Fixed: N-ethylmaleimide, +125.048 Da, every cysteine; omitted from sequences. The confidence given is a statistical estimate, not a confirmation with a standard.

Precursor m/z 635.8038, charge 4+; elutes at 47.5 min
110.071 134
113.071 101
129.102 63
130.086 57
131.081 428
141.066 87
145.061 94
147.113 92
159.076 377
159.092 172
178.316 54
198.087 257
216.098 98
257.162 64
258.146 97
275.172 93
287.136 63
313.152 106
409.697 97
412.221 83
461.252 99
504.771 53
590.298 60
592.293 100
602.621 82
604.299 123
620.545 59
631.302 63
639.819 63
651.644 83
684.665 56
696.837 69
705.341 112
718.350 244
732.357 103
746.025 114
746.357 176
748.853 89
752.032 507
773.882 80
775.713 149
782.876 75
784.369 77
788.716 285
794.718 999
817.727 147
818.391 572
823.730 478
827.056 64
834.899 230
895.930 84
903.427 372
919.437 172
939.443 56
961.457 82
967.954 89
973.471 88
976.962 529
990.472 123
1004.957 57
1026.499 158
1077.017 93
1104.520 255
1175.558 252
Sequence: ASGATTVFHTASPHANATPEMWQK
Match probability: 0.99
Not ruled out: nothing close
PTMs: none
Theoretical neutral mass: 2539.1914 Da
Mass error: -2.1 ppm
Explained intensity: 80%
Backbone bonds with an ion: 21 of 23
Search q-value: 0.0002
Matched peaks:
immonium H: 110.071
y1-18: 129.102
y1-17: 130.086
a2: 131.081
b2-18: 141.066
int(SG): 145.061
y1: 147.113
b2: 159.076
immonium W: 159.092
b3-18: 198.087
b3: 216.098
y2-18: 257.162
y2-17: 258.146
y2: 275.172
b4: 287.136
y6^2+: 409.697
y3: 461.252
y4: 592.293
y16^3+: 602.621
precursor-18^4+: 631.302
y17^3+: 651.644
y18^3+: 684.665
y12^2+: 705.341
y19^3+: 718.350
y13^2+: 748.853
y20^3+: 752.032
y21^3+: 775.713
y14^2+: 784.369
y22^3+: 794.718
y6: 818.391
y23^3+: 823.730
y15^2+: 834.899
y16^2+: 903.427
y7: 919.437
y17-18^2+: 967.954
b10: 973.471
y17^2+: 976.962
y8: 990.472
y18^2+: 1026.499
y19^2+: 1077.017
y9: 1104.520
y10: 1175.558

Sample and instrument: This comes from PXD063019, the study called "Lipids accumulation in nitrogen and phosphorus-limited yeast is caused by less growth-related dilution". Species listed for the study: Yarrowia lipolytica and Rhodotorula toruloides. The sample: strain: IFO0880; material: cells; method: label-free data-dependent acquisition, Orbitrap Fusion Lumos. For digestion, trypsin was used. The peptide ions were fragmented by HCD.